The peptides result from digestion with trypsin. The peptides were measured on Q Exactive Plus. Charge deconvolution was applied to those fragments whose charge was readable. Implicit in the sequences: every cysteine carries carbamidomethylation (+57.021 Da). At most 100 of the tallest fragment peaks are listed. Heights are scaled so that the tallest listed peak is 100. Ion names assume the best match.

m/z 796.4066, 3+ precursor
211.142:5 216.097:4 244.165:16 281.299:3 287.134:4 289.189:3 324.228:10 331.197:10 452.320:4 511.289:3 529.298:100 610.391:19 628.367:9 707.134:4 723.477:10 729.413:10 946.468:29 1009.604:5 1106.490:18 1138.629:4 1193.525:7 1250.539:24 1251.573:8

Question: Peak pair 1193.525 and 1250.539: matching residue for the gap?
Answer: The peaks are 57.014 apart, matching glycine (G) with residue mass 57.021.

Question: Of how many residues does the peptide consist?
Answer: 23 residues in total.

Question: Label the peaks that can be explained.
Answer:
| m/z | ion |
|---|---|
| 244.165 | y_2 +PK |
| 331.197 | y_3 +S |
| 529.298 | y_5 +PT |
| 628.367 | y_6 +V |
| 729.413 | y_7 +T |
| 946.468 | y_9 +GC |
| 1106.490 | y_10 +C |
| 1193.525 | y_11 +S |
| 1250.539 | y_12 +G |
| 610.391 | b_6 |
| 723.477 | b_7 +I |
| 1009.604 | b_10 +TNA |
| 511.289 | y_5-H2O |
| 211.142 | int PL |
| 216.097 | int TN |
| 287.134 | int TNA |
| 324.228 | int PLI |
| 452.320 | int KPLI |

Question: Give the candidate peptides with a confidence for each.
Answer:
#1 GTKPLIITNAQGSCGCTVPTSPK	99%

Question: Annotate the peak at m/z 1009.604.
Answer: Identity of m/z 1009.604: b_10 - the first 10 residues (GTKPLIITNA), charge 1+.